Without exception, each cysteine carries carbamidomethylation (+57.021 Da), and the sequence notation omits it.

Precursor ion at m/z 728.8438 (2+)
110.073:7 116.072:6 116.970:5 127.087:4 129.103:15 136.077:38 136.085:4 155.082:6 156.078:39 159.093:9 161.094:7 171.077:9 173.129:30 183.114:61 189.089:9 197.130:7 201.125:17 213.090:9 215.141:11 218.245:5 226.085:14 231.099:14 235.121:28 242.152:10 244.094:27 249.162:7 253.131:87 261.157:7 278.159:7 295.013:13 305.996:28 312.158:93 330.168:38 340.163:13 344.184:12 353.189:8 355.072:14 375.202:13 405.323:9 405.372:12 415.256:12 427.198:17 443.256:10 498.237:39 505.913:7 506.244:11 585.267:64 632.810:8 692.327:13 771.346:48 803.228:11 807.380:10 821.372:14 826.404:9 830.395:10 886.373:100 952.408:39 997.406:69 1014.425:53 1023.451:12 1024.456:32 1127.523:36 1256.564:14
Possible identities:
  VTEIQDWSASSPH 99%
Modified residues: none
Molecular formula: C63H93N17O23
Theoretical neutral mass: 1455.6630 Da
Mass error: +6.9 ppm
Bonds covered: 11 of 12
From protein: E3 ubiquitin-protein ligase MIB1 (MIB1, Q86YT6)
Position in protein: 178-190
Observed mass: 1455.673 Da
Stretches of unproven order: V1-T2
Annotated peaks: [(110.073, "imm. H"), (156.078, "y1"), (159.093, "imm. W"), (173.129, "a2"), (183.114, "b2-H2O"), (201.125, "b2"), (213.090, "internal-TE-H2O"), (231.099, "internal-TE"), (235.121, "y2-H2O"), (242.152, "internal-IQ"), (244.094, "internal-QD"), (253.131, "y2"), (312.158, "b3-H2O"), (330.168, "b3"), (340.163, "y3"), (344.184, "internal-TEI"), (415.256, "a4"), (427.198, "y4"), (443.256, "b4"), (498.237, "y5"), (585.267, "y6"), (771.346, "y7"), (886.373, "y8"), (997.406, "y9-NH3"), (1014.425, "y9"), (1127.523, "y10"), (1256.564, "y11")]

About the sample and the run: Sample: Homo sapiens. Fragmentation was carried out by HCD.